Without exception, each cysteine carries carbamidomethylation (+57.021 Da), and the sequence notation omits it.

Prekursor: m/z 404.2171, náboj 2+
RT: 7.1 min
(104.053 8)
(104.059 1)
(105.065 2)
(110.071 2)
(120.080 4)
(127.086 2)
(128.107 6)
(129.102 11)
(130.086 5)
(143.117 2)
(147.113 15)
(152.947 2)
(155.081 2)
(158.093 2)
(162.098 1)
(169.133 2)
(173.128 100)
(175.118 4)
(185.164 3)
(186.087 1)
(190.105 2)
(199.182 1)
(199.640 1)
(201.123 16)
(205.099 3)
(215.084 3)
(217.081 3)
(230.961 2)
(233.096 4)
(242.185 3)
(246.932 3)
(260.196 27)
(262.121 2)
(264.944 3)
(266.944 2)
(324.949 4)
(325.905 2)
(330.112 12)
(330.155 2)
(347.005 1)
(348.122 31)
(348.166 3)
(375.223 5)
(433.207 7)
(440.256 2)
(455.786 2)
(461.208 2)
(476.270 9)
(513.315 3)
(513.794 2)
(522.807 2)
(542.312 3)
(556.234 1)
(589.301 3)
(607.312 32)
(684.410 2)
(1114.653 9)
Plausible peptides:
1. SIMTDIK	98%
Modifications: none | Monoisotopic mass: 806.4208 Da | Explained intensity: 77% | Measured neutral mass: 806.420 Da | Order not fixed by the main ion series: S1-I2
Ion assignments: 147.113 [y1], 260.196 [y2], 375.223 [y3], 476.270 [y4], 607.312 [y5], 201.123 [b2], 433.207 [b4], 129.102 [y1-H2O], 130.086 [y1-NH3], 242.185 [y2-H2O], 589.301 [y5-H2O], 173.128 [a2], 205.099 [int MT-CO], 215.084 [int MT-H2O], 217.081 [int TD], 233.096 [int MT], 330.112 [int MTD-H2O], 348.122 [int MTD], 461.208 [int IMTD], 104.053 [Imm-M]

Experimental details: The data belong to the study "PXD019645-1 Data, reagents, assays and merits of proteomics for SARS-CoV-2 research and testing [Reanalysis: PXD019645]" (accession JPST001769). Enzyme used for proteolysis: trypsin. Instrument: Orbitrap Fusion Lumos.